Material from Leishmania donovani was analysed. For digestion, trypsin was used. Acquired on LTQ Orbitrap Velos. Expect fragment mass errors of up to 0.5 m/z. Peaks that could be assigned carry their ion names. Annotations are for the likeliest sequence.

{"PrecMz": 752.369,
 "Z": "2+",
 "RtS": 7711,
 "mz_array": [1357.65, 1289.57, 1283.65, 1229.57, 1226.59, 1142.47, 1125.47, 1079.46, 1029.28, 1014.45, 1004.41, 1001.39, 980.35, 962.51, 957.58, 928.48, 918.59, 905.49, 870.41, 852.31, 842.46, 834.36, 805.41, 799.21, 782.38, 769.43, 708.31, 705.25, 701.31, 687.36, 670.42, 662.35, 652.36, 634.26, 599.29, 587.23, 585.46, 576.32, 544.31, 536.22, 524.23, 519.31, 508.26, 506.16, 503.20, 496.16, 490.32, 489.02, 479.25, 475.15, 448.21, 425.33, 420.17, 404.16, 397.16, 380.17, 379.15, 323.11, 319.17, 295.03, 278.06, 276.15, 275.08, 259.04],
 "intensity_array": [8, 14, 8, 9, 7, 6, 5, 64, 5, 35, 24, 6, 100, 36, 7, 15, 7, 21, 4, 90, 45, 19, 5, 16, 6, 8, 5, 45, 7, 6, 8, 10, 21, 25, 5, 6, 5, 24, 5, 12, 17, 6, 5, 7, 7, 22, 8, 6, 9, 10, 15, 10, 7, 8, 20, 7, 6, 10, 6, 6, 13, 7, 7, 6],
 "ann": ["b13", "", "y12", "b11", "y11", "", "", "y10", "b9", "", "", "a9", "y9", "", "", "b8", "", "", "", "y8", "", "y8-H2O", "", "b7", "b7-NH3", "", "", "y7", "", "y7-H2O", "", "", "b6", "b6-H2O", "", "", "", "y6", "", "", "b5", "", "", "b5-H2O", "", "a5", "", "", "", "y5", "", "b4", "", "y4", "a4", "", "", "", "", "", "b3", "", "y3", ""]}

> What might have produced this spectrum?
GYGFVQFETAEGAK (0.99)

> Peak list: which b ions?
b3, b4, b5, b6, b7, b8, b9, b11 and b13.